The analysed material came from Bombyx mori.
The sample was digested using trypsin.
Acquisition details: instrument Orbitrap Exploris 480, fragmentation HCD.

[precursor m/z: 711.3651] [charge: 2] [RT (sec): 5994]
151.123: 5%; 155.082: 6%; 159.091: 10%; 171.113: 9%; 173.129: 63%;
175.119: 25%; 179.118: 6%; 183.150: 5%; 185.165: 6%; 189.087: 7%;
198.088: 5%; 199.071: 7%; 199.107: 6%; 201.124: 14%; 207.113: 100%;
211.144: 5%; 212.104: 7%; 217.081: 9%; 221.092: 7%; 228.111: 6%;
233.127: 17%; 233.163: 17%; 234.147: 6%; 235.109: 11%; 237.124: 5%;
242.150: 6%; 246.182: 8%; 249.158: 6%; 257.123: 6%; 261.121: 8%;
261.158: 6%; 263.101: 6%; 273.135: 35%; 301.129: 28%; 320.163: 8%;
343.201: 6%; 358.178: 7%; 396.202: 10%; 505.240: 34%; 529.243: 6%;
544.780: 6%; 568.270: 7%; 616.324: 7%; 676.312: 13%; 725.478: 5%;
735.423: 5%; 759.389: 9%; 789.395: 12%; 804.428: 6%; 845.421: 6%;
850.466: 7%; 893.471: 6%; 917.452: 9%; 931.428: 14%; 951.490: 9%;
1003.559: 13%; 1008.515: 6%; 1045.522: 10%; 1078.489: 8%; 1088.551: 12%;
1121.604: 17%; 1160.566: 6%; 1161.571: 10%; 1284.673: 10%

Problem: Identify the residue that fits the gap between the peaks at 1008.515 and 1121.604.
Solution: The gap amounts to 113.089; the matching residue is leucine or isoleucine (L/I) at residue mass 113.084.

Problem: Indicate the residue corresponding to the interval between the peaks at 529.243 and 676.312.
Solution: That is a gap of 147.069, so it matches phenylalanine (F) (residue mass 147.068).

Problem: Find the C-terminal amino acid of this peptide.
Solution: Residue: lysine (K).

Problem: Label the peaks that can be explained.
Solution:
246.182	y2 +VK
1008.515	y8
1121.604	y9 +L
1284.673	y10 +Y
301.129	b2 +HY
529.243	b4 +LD
676.312	b5 +F
789.395	b6 +I
917.452	b7 +Q
1045.522	b8 +Q
396.202	b3-H2O
273.135	a2

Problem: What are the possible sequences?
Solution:
1. HYLDFIQQMVK	99%

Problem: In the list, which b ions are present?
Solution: b2, b4, b5, b6, b7 and b8.